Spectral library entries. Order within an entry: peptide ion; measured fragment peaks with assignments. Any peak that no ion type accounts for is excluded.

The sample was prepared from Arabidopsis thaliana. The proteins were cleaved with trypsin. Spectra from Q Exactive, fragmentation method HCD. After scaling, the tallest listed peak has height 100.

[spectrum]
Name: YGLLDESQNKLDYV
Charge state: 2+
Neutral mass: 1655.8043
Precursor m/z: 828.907
idx M/Z I(rel) label
1 136.0756 100 imm Y
2 193.0970 3 a2
3 201.1234 2 internal LD-CO
4 216.0972 4 internal SQ
5 221.0920 70 b2
6 229.1186 8 internal LD
7 243.1456 13 internal NK
8 245.0769 4 internal DE
9 251.1026 25 internal DY-CO
10 279.0977 8 internal DY
11 281.1491 25 y2
12 284.1955 3 internal GLL
13 306.1792 3 a3
14 330.1413 3 internal SQN
15 332.1086 3 internal DES
16 334.1758 50 b3
17 342.2035 2 internal LLD
18 419.2668 7 a4
19 447.2637 3 b4
20 544.2734 2 b5-H2O
21 637.3580 8 y5
22 751.3998 4 y6
23 966.4950 3 y8
24 1210.5748 9 y10
25 1376.6722 12 b12
Match probability: 99%

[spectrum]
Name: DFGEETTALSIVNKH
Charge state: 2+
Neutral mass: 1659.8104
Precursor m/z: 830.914
idx M/Z I(rel) label
1 120.0808 35 imm F
2 156.0769 93 y1
3 187.0708 50 internal GE
4 235.1070 100 a2
5 243.1454 49 internal NK
6 263.1020 58 b2
7 284.1721 21 y2
8 316.1118 21 internal GEE
9 320.1243 37 b3
10 334.1376 12 internal FGE
11 398.2122 38 y3
12 449.1679 21 b4
13 497.2821 37 y4
14 697.3990 24 y6
15 810.4860 39 y7
16 881.5182 19 y8
17 1083.6106 14 y10
Match probability: 99%

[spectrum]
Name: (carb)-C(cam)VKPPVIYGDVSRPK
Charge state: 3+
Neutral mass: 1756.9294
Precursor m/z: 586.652
idx M/Z I(rel) label
1 129.1020 44 y1-H2O
2 133.0419 9 imm C(cam)
3 136.0757 100 imm Y
4 204.0433 13 b1
5 244.1657 8 y2
6 379.7105 11 y7++
7 407.2654 9 internal PPVI
8 487.3002 16 y4
9 528.2633 11 b4
10 664.3737 15 y12++
11 701.4012 14 y6
12 724.3868 43 b6
13 758.4167 61 y7
14 837.4667 12 b7
15 921.4871 52 y8
Match probability: 90%